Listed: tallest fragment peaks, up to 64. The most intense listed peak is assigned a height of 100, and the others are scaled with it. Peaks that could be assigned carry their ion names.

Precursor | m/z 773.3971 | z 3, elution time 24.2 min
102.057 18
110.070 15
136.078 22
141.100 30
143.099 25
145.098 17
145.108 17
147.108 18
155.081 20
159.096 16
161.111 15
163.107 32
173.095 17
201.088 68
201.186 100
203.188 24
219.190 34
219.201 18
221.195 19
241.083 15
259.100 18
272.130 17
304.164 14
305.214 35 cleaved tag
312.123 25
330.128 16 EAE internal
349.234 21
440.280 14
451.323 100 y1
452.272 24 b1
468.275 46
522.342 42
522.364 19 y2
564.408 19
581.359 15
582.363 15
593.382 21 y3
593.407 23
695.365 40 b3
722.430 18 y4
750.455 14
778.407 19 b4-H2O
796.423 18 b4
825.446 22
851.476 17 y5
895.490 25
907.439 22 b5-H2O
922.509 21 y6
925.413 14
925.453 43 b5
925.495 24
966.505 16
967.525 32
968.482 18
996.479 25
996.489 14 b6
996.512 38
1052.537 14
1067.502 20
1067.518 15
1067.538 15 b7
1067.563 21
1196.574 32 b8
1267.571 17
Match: [iTRAQ8plex]-FQDTEAAEAEAEEAAK[iTRAQ8plex]
Est. probability: 99%
Modifications: an iTRAQ 8-plex tag on the N-terminus and an iTRAQ 8-plex tag on K16
Chemical formula: C85[13C]14H156N24[15N]2O37
Precursor mass error: +6.9 ppm
Bonds covered: 13 of 15
Neutral mass: 2317.169 Da

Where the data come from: Organism of origin: Arachis hypogaea. Recorded for this sample: run type: fraction series; material: shell; extract: high-pH reversed-phase peptide fraction; itraq channels: mixed treatment conditions. The peptides come from proteins digested with trypsin. These spectra were measured on TripleTOF 5600.